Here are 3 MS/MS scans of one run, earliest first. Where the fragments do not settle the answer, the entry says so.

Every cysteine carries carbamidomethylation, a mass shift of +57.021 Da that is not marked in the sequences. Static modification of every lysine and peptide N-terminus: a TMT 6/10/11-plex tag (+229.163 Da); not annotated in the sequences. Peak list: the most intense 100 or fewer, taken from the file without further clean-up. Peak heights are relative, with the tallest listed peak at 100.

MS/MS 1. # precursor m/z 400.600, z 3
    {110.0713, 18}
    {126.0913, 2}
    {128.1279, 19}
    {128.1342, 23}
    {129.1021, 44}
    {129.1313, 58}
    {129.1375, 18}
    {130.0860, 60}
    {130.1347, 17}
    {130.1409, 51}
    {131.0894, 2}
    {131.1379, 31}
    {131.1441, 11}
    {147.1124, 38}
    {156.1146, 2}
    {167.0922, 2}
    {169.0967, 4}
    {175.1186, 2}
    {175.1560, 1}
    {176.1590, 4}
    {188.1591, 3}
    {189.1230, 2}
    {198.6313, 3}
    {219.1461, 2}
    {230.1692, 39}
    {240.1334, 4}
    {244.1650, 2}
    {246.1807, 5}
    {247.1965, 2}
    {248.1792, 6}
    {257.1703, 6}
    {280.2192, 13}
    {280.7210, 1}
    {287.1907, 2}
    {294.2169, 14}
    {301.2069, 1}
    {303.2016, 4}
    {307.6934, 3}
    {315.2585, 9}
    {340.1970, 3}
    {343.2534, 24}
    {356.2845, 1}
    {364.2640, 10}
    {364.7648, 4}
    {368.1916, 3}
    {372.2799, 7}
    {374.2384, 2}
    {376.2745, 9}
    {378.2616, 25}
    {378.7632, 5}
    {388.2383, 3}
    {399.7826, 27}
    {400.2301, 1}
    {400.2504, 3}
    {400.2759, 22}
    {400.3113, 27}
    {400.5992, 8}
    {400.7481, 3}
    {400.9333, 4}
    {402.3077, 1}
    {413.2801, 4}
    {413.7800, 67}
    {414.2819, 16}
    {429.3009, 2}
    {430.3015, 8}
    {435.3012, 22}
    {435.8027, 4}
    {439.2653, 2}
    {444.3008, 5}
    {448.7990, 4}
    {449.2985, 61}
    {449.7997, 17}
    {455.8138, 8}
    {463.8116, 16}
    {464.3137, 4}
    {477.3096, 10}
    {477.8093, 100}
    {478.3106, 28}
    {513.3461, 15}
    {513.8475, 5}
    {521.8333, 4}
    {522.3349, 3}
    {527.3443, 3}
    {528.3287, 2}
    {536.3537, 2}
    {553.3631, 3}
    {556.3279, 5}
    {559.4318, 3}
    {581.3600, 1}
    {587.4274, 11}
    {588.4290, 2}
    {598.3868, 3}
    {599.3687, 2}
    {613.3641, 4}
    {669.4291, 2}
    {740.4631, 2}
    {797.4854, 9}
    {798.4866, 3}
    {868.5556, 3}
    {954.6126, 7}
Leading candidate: not identified

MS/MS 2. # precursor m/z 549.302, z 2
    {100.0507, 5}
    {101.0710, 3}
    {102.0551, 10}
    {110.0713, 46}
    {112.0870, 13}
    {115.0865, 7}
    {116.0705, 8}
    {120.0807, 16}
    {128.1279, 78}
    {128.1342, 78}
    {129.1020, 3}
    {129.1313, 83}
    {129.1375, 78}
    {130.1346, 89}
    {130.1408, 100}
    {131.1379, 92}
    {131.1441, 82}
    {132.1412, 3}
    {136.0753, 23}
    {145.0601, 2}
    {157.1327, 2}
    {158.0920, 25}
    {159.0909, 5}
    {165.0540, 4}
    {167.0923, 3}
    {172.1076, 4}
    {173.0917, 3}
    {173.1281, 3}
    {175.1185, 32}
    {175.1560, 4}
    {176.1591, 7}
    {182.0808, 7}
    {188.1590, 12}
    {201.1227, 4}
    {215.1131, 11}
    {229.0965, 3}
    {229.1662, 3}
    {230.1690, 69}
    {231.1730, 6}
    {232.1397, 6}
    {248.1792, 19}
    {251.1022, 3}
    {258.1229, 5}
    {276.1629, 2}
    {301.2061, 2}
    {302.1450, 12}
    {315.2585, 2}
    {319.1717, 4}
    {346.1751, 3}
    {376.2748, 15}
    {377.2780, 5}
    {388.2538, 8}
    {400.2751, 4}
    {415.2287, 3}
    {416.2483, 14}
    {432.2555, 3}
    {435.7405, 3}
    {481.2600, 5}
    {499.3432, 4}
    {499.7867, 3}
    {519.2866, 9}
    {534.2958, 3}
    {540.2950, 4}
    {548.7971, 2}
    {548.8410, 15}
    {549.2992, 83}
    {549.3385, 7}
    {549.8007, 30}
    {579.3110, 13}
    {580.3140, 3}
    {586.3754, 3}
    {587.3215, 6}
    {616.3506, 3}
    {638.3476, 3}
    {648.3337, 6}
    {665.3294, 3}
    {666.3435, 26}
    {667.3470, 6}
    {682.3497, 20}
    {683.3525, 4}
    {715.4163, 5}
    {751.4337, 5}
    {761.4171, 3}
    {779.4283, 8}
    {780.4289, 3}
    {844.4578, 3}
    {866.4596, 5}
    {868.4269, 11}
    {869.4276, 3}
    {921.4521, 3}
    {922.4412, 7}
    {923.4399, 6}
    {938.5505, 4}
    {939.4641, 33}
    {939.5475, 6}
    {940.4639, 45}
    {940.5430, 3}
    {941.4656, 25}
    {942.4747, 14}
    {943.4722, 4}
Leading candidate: WYSLSGR
Certainty: 99%
Other possibilities: none found
Explained peaks:
m/z 112.0870: imm(R-NH3)
m/z 128.1279: tag reporter
m/z 128.1342: tag reporter
m/z 129.1313: tag reporter
m/z 129.1375: tag reporter
m/z 130.1346: tag reporter
m/z 130.1408: tag reporter
m/z 131.1379: tag reporter
m/z 131.1441: tag reporter
m/z 132.1412: tag reporter 13C
m/z 136.0753: imm(Y)
m/z 158.0920: y1-NH3
m/z 159.0909: imm(W)
m/z 175.1185: y1
m/z 215.1131: y2-NH3
m/z 230.1690: tag ion
m/z 231.1730: tag ion 13C
m/z 232.1397: y2
m/z 302.1450: y3-NH3
m/z 319.1717: y3
m/z 388.2538: a1
m/z 415.2287: y4-NH3
m/z 416.2483: b1
m/z 432.2555: y4
m/z 519.2866: y5
m/z 540.2950: parent-H2O(2+)
m/z 549.2992: parent(2+)
m/z 549.8007: parent(2+) 13C
m/z 579.3110: b2
m/z 580.3140: b2 13C
m/z 638.3476: a3
m/z 648.3337: b3-H2O
m/z 665.3294: y6-NH3
m/z 666.3435: b3
m/z 667.3470: b3 13C
m/z 682.3497: y6
m/z 683.3525: y6 13C
m/z 751.4337: a4
m/z 761.4171: b4-H2O
m/z 779.4283: b4
m/z 780.4289: b4 13C
m/z 866.4596: b5

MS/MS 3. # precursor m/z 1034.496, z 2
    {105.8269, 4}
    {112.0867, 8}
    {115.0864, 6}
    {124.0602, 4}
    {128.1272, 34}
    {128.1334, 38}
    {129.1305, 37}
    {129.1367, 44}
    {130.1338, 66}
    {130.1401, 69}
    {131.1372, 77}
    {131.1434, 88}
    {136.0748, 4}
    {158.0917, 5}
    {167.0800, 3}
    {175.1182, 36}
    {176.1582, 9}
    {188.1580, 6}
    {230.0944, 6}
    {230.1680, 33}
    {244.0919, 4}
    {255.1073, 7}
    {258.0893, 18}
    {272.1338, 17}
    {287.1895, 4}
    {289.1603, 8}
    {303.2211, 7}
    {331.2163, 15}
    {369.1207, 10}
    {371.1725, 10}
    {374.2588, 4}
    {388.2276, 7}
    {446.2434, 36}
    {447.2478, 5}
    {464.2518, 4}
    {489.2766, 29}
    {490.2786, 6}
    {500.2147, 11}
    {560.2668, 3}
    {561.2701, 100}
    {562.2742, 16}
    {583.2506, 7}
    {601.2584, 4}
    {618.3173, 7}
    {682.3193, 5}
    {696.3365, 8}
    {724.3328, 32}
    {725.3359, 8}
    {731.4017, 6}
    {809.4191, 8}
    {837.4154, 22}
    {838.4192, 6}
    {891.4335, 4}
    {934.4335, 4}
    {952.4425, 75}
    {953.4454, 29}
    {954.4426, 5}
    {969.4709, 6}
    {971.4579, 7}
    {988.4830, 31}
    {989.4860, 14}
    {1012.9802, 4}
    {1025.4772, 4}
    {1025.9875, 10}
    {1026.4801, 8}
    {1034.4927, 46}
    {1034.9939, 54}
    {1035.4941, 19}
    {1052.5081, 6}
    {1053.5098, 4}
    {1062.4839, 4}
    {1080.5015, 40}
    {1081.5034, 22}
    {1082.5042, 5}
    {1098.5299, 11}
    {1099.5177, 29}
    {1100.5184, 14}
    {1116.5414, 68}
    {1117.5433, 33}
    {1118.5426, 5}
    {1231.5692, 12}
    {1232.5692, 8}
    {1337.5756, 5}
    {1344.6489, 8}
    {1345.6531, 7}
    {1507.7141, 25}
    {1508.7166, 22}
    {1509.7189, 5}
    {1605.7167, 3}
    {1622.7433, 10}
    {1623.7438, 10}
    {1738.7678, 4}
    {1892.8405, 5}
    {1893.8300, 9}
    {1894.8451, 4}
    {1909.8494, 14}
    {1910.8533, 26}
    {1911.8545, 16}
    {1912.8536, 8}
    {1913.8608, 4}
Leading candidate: TDDYLDQPCLETVNR
Certainty: 99%
Other possibilities: none found
Explained peaks:
m/z 112.0867: imm(R-NH3)
m/z 128.1272: tag reporter
m/z 128.1334: tag reporter
m/z 129.1305: tag reporter
m/z 129.1367: tag reporter
m/z 130.1338: tag reporter
m/z 130.1401: tag reporter
m/z 131.1372: tag reporter
m/z 131.1434: tag reporter
m/z 136.0748: imm(Y)
m/z 158.0917: y1-NH3
m/z 175.1182: y1
m/z 230.0944: PC-CO internal
m/z 230.1680: tag ion
m/z 244.0919: DQ internal
m/z 258.0893: PC internal
m/z 272.1338: y2-NH3
m/z 289.1603: y2
m/z 303.2211: a1
m/z 331.2163: b1
m/z 371.1725: PCL internal
m/z 388.2276: y3
m/z 446.2434: b2
m/z 447.2478: b2 13C
m/z 489.2766: y4
m/z 490.2786: y4 13C
m/z 500.2147: PCLE internal
m/z 561.2701: b3
m/z 562.2742: b3 13C
m/z 601.2584: PCLET internal
m/z 618.3173: y5
m/z 696.3365: a4
m/z 724.3328: b4
m/z 725.3359: b4 13C
m/z 731.4017: y6
m/z 809.4191: a5
m/z 837.4154: b5
m/z 838.4192: b5 13C
m/z 891.4335: y7
m/z 934.4335: b6-H2O
m/z 952.4425: b6
m/z 953.4454: b6 13C
m/z 954.4426: b6 13C2
m/z 971.4579: y8-NH3
m/z 988.4830: y8
m/z 989.4860: y8 13C
m/z 1025.4772: parent-H2O(2+)
m/z 1025.9875: parent-NH3(2+)
m/z 1026.4801: parent-NH3(2+) 13C
m/z 1034.4927: parent(2+)
m/z 1034.9939: parent(2+) 13C
m/z 1035.4941: parent(2+) 13C2
m/z 1052.5081: a7
m/z 1053.5098: a7 13C
m/z 1062.4839: b7-H2O
m/z 1080.5015: b7
m/z 1081.5034: b7 13C
m/z 1082.5042: b7 13C2
m/z 1098.5299: y9-H2O
m/z 1099.5177: y9-NH3
m/z 1100.5184: y9-NH3 13C
m/z 1116.5414: y9
m/z 1117.5433: y9 13C
m/z 1118.5426: y9 13C2
m/z 1231.5692: y10
m/z 1232.5692: y10 13C
m/z 1337.5756: b9
m/z 1344.6489: y11
m/z 1345.6531: y11 13C
m/z 1507.7141: y12
m/z 1508.7166: y12 13C
m/z 1509.7189: y12 13C2
m/z 1605.7167: y13-NH3
m/z 1622.7433: y13
m/z 1623.7438: y13 13C

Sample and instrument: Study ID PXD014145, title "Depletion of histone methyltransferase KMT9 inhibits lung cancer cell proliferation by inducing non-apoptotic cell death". Origin (species): Homo sapiens. Conditions of this sample: strain: A549; material: cells; time: 3 days after transfection; medium: DMEM with 10% fetal calf serum; mixed conditions: siControl and siKMT9alpha knock-down, 4 replicates each. Protease for the digest: trypsin. MS2 spectra: HCD, acquired on Q Exactive.